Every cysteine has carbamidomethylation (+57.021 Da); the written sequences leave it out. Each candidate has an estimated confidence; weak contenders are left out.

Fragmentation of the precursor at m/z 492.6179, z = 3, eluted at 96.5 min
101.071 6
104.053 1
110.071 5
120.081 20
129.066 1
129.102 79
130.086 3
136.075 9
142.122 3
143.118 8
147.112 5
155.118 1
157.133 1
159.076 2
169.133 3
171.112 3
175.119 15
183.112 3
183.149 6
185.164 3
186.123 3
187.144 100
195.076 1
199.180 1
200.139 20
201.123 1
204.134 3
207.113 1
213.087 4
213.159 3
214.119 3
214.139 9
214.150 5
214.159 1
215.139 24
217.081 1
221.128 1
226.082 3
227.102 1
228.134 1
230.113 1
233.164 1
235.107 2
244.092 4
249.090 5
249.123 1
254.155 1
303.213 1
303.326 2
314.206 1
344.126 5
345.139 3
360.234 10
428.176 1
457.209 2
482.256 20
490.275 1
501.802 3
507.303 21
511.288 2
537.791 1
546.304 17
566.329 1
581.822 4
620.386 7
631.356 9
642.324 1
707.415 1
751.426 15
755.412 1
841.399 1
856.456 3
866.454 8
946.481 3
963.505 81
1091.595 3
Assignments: y1+ (175.12), y2+ (303.21), y3+ (360.23), y4+ (507.30), y4++ (254.16), y5+ (620.39), y6+ (751.43), y7+ (866.45), y8+ (963.51), y8++ (482.26), y9+ (1091.60), y9++ (546.30), y10++ (581.82), y11++ (631.36), b2+ (215.14), b3+ (314.21), b8+ (856.46), y4-NH3+ (490.28), y8-NH3+ (946.48), y9-NH3++ (537.79), a2+ (187.14), internal VA-CO (143.12), internal VA (171.11), internal LV-CO (185.16), internal GK (186.12), internal AK (200.14), internal PD (213.09), internal LV (213.16), internal PDM (344.13), internal PDML (457.21), M immonium (104.05), F immonium (120.08)
Putative peptide: TLVAKPDMLFGKR
Estimated confidence: confident
Molecular formula: C67H114N18O17S
Precursor error: -0.8 ppm
Cleavages seen: 11 of 12
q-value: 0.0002
Precursor neutral mass: 1474.832 Da
Order not shown by the fragments: T1-L2

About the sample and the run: The sample: organism: microbial mat metagenome (Epsilon- and Gammaproteobacteria); material: filamentous microbial biofilm; setting: shallow-water marine gas vent, about 3 m depth; extract: total protein, Laemmli buffer and urea, in-gel trypsin digest; method: label-free nanoLC-MS/MS, C18, Q Exactive HF, data-dependent acquisition. Proteins were subjected to digestion with trypsin.